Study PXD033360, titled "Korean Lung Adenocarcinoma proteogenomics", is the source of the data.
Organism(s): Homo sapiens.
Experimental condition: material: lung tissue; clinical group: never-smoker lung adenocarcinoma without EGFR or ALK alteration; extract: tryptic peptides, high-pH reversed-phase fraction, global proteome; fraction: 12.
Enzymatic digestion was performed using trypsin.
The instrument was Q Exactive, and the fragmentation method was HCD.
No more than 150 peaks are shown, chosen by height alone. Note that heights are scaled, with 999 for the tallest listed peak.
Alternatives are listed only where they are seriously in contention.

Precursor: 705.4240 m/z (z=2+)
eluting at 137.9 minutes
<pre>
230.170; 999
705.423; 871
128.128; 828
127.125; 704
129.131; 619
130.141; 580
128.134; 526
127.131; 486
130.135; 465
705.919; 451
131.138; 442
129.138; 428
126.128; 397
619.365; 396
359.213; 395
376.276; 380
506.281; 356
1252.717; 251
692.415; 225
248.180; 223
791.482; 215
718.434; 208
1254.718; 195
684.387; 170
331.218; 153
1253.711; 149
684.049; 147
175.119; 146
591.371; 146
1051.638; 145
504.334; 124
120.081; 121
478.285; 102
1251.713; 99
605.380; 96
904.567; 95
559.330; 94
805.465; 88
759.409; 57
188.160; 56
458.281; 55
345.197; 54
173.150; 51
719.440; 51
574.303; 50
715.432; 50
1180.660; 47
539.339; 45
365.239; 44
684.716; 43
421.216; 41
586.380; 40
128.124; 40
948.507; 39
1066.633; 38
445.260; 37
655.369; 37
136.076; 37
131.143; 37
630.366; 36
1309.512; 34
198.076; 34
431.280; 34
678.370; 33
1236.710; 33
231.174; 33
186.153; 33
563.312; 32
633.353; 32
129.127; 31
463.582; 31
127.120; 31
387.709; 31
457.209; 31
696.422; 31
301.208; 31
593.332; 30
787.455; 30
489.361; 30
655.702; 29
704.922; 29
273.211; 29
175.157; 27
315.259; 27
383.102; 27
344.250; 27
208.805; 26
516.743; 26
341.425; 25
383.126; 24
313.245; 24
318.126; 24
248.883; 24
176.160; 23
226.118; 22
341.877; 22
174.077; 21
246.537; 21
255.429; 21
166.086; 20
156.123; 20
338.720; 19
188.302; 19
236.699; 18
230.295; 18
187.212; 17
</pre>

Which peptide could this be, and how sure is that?
(+229.16)-EFLVSTQK(+229.16)
P(correct): 0.99

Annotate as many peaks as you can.
y1 +K(+229.16) at 376.28; y2 +Q at 504.33; y3 +T at 605.38; y4 +S at 692.42; y5 +V at 791.48; y6 +L at 904.57; y7 +F at 1051.64; b1 +(+229.16)-E at 359.21; b2 +F at 506.28; b3 +L at 619.37; b4 +V at 718.43; b5 +S at 805.47; b5-18 at 787.46; a1 at 331.22; a2 at 478.29; a3 at 591.37; parent-18^2 at 696.42; parent^2 at 705.42; Imm-F at 120.08; cleaved tag at 230.17; tag reporter at 126.13; tag reporter at 127.12; tag reporter at 127.13; tag reporter at 127.13; tag reporter at 128.12; tag reporter at 128.13; tag reporter at 128.13; tag reporter at 129.13; tag reporter at 129.13; tag reporter at 129.14; tag reporter at 130.14; tag reporter at 130.14; tag reporter at 131.14; tag reporter at 131.14; cleaved tag 13C at 231.17; parent^2 13C at 705.92; b4 13C at 719.44

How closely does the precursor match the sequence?
The mass error is +0.2 ppm, as the calculated m/z is 705.4239.